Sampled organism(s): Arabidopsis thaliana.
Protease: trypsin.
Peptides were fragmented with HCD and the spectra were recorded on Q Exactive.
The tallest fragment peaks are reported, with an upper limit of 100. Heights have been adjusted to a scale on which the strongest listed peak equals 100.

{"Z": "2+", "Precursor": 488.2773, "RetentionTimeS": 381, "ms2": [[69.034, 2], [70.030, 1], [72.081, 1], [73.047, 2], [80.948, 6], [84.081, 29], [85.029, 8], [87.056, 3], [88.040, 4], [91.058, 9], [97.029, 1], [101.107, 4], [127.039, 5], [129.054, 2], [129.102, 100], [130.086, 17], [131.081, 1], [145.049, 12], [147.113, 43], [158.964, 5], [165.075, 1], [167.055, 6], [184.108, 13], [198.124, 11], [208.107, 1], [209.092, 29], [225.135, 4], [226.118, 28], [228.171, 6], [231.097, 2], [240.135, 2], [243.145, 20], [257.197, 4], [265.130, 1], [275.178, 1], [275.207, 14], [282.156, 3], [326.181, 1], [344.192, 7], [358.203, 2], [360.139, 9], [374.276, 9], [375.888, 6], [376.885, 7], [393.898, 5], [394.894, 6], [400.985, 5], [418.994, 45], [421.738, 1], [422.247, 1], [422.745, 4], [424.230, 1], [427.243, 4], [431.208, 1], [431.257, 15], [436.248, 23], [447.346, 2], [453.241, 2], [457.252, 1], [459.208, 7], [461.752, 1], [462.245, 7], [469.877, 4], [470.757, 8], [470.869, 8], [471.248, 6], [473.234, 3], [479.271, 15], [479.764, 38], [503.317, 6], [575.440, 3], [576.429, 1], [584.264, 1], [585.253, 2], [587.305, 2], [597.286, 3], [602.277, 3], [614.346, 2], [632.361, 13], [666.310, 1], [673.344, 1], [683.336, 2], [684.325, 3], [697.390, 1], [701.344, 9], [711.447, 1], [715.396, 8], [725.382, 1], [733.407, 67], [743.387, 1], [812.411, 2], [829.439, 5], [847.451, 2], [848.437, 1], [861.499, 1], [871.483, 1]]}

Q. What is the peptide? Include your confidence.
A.
#1 NKTEEVKK [99%]

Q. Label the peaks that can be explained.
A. imm. V 72.081, imm. K-NH3 84.081, a1 87.056, imm. K 101.107, y1-H2O 129.102, y1-NH3 130.086, y1 147.113, b2-H2O 225.135, b2-NH3 226.118, VK internal 228.171, TE internal 231.097, b2 243.145, y2-H2O 257.197, y2 275.207, b3-H2O 326.181, b3 344.192, y6-H2O^2 358.203, TEE internal 360.139, y3 374.276, y7-H2O^2 422.247, y7-NH3^2 422.745, y7^2 431.257, TEEV internal 459.208, b4 473.234, prec-H2O^2 479.271, prec-NH3^2 479.764, y4 503.317, b5-H2O 584.264, b5-NH3 585.253, b5 602.277, y5-H2O 614.346, y5 632.361, b6-H2O 683.336, b6 701.344, y6-H2O 715.396, y6 733.407, b7-NH3 812.411, b7 829.439, y7 861.499

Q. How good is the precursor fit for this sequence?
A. Calc. m/z 488.2771, error +0.4 ppm.